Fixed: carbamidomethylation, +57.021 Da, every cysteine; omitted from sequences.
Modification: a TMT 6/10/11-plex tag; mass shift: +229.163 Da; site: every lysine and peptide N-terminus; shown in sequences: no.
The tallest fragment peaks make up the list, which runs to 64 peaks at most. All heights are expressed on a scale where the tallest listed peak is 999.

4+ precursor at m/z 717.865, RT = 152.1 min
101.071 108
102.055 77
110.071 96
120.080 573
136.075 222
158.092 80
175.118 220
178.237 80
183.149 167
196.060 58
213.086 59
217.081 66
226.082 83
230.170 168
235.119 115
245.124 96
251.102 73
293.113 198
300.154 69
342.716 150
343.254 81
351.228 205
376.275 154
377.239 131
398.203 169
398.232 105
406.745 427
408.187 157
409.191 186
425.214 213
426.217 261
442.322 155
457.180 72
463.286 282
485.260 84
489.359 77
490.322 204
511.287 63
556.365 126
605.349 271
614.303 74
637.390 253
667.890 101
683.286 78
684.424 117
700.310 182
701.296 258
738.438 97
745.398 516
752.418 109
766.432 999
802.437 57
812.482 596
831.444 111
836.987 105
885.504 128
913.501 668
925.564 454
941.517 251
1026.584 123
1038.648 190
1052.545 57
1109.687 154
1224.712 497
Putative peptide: FIFEFIQNADTDQEPVPHLHEL
Chance of being right: 90%
Modified residues: only the fixed ones
Calculated mass: 2867.4333 Da
Matched intensity: 39%
Backbone bonds with an ion: 10 of 21
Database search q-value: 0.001
Organism: Felis catus
Order not fixed by the main ion series: Q7-E14, P15-V16, P17-H18, H20-L22
Annotation:
101.071 108 immonium Q
102.055 77 immonium E
110.071 96 immonium H
120.080 573 immonium F
136.075 222 ?
158.092 80 ?
175.118 220 ?
178.237 80 ?
183.149 167 ?
196.060 58 ?
213.086 59 ?
217.081 66 ?
226.082 83 ?
230.170 168 cleaved tag
235.119 115 ?
245.124 96 ?
251.102 73 ?
293.113 198 ?
300.154 69 ?
342.716 150 ?
343.254 81 ?
351.228 205 ?
376.275 154 ?
377.239 131 b1
398.203 169 y3
398.232 105 ?
406.745 427 ?
408.187 157 ?
409.191 186 ?
425.214 213 ?
426.217 261 ?
442.322 155 ?
457.180 72 ?
463.286 282 ?
485.260 84 int PHLH
489.359 77 ?
490.322 204 b2
511.287 63 y4
556.365 126 ?
605.349 271 ?
614.303 74 int PHLHE
637.390 253 b3
667.890 101 ?
683.286 78 ?
684.424 117 ?
700.310 182 ?
701.296 258 ?
738.438 97 a4
745.398 516 y6
752.418 109 ?
766.432 999 b4
802.437 57 ?
812.482 596 ?
831.444 111 ?
836.987 105 ?
885.504 128 a5
913.501 668 b5
925.564 454 ?
941.517 251 y8
1026.584 123 b6
1038.648 190 ?
1052.545 57 y9-H2O
1109.687 154 ?
1224.712 497 ?

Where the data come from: Source species: Felis catus. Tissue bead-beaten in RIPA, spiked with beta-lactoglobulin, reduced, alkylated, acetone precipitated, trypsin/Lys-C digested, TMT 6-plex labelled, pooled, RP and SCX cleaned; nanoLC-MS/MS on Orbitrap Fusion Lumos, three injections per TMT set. Recorded for this sample: material: kidney medulla. The protease used was trypsin. Source instrument: Orbitrap Fusion Lumos.